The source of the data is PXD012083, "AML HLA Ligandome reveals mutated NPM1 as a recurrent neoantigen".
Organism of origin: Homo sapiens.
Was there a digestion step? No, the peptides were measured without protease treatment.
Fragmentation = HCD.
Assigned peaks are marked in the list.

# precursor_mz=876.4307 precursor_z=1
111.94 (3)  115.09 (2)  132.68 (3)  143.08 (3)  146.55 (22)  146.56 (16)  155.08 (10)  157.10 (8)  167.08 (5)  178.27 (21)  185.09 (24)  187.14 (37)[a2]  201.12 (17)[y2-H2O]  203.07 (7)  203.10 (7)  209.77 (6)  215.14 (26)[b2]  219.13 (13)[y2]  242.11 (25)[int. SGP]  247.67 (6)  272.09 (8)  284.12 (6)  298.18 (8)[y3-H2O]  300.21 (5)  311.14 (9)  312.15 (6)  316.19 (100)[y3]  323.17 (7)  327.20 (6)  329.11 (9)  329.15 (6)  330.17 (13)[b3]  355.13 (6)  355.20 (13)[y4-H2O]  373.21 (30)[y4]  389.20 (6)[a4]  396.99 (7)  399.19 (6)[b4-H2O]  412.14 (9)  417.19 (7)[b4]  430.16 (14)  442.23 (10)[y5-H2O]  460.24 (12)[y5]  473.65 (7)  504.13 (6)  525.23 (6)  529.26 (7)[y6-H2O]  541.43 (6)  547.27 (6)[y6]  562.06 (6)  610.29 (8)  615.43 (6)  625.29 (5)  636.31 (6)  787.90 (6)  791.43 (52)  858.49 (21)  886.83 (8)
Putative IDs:
#1 TIDSSGPSL, probability 0.99
Theoretical neutral mass: 875.4236 Da; Precursor error: -0.2 ppm; Backbone bonds with an ion: 6 of 8; Protein match: Histone-lysine N-methyltransferase EHMT2 (EHMT2, Q96KQ7); Measured neutral mass: 875.423 Da